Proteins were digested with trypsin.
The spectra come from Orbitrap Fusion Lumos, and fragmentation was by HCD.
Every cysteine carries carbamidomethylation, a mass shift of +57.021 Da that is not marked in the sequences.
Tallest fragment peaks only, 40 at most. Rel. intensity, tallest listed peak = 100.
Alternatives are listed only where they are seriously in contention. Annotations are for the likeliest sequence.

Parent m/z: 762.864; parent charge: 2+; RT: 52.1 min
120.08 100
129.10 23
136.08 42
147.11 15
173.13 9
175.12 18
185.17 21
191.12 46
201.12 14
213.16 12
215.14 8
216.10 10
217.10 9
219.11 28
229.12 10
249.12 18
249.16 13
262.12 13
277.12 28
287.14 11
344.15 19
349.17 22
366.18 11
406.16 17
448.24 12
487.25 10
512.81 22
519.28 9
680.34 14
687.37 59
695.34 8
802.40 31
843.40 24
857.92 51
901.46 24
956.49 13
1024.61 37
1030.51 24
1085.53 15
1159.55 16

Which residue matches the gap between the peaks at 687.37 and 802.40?
The match is aspartate (D): gap 115.03, residue mass 115.03.

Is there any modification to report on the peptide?
No, there is none to report.

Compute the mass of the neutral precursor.
Taking the proton mass 1.00728 off the m/z and then multiplying by 2 gives 1523.713 Da.

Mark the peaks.
120.08 -> immonium F, 129.10 -> y1-H2O, 147.11 -> y1, 191.12 -> a2, 201.12 -> int(EV-CO), 219.11 -> b2, 229.12 -> int(EV), 249.12 -> int(FE-CO), 277.12 -> int(FE), 344.15 -> int(EVD), 349.17 -> y3, 366.18 -> b3, 406.16 -> int(FEE), 448.24 -> y4, 519.28 -> y5, 687.37 -> y7, 802.40 -> y8, 901.46 -> y9, 1030.51 -> y10, 1159.55 -> y11

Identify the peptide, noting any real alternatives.
AFFEEVDPAAVSDK
Certainty: 0.99

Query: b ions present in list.
b2 and b3.

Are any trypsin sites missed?
Missed cleavages: none.